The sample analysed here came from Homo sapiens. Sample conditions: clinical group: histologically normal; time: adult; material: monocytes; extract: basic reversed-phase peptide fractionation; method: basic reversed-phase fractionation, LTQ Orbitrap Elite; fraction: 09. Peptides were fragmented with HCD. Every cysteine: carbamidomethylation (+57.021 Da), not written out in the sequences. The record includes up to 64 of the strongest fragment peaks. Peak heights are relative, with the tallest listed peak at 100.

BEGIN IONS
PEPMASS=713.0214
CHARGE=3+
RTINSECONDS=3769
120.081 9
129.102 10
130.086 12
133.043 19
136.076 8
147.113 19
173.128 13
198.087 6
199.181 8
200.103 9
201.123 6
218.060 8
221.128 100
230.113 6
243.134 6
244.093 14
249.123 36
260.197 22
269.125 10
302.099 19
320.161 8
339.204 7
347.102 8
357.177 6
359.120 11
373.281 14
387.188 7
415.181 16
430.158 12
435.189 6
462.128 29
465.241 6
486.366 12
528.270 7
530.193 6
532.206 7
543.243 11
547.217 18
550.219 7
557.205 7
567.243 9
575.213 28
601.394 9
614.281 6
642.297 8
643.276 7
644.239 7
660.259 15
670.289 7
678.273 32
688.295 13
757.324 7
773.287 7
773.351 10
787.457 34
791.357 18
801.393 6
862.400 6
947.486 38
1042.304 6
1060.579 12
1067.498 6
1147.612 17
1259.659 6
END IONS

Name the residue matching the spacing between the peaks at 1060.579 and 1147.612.
Difference 87.033, in line with serine (S) (residue mass 87.032).

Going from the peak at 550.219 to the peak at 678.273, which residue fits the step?
With a residue mass of 128.059, glutamine (Q) matches the gap of 128.054.

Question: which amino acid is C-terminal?
Lysine (K)

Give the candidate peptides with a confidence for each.
TFADDQIAQSLCGEDLIIK
Match probability: 99%
Next best: none found

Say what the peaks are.
mz,ion
147.11,y1
260.20,y2
373.28,y3
486.37,y4
601.39,y5
787.46,y7
947.49,y8
1060.58,y9
1147.61,y10
249.12,b2
320.16,b3
435.19,b4
550.22,b5
678.27,b6
791.36,b7
862.40,b8
129.10,y1-H2O
130.09,y1-NH3
465.24,y8-H2O(2+)
532.21,b5-H2O
660.26,b6-H2O
773.35,b7-H2O
221.13,a2
173.13,internal SL-CO
200.10,internal AQ
201.12,internal SL
218.06,internal CG
244.09,internal DQ
302.10,internal ADD
347.10,internal CGE
357.18,internal DQI
359.12,internal DDQ
415.18,internal GEDL
430.16,internal ADDQ
462.13,internal CGED
120.08,immonium F
133.04,immonium C(cam)

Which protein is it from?
TAR DNA-binding protein 43 (TARDBP, Q13148), residues 233 to 251.

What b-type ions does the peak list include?
b2, b3, b4, b5, b6, b7 and b8.

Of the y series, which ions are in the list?
y1, y2, y3, y4, y5, y7, y8, y9 and y10.

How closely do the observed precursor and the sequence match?
Calculation gives m/z 713.0209, hence an error of +0.7 ppm.